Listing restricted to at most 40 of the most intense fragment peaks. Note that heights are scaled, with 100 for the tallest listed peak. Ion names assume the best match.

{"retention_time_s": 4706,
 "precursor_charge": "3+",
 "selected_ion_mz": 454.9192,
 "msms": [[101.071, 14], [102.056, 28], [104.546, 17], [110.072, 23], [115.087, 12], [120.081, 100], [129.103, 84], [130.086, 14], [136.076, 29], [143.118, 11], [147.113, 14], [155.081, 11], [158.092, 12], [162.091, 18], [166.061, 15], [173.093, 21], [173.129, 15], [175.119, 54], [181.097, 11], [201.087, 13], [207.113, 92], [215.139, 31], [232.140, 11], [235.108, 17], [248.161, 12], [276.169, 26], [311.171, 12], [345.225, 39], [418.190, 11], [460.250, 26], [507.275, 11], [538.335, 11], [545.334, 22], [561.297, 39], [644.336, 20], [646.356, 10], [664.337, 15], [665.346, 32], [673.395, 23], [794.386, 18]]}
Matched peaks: {"175.119": "y1", "561.297": "y5", "345.225": "y3", "460.250": "y4", "644.336": "y6-CH4SO", "158.092": "y1-NH3", "538.335": "b6-H2O"}
Rank 1: VKGGLTVM(ox)TN(deam)GIR
Confidence: 85%
Mods: oxidation on M8 and deamidation on N10; Molecular formula: C57H103N17O19S; Theoretical neutral mass: 1361.7337 Da; Mass error: +1.5 ppm; Matched intensity: 20%; Bonds covered: 4 of 12; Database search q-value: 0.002; Protein match: 30S ribosomal protein S1 (rpsA, A0ABR4RBB5); Residues: 126-138; Protein's organism: Bordetella bronchiseptica; Measured neutral mass: 1361.736 Da; Order taken from the database: V1-M8, G11-I12

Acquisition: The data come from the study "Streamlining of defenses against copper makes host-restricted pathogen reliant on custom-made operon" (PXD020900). The sample was obtained from Bordetella bronchiseptica. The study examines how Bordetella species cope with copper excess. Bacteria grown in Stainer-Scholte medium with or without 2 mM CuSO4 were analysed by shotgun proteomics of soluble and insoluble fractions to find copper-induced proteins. The sample: material: cells; medium: Stainer-Scholte medium. The sample was digested using trypsin. The instrument used was Q Exactive.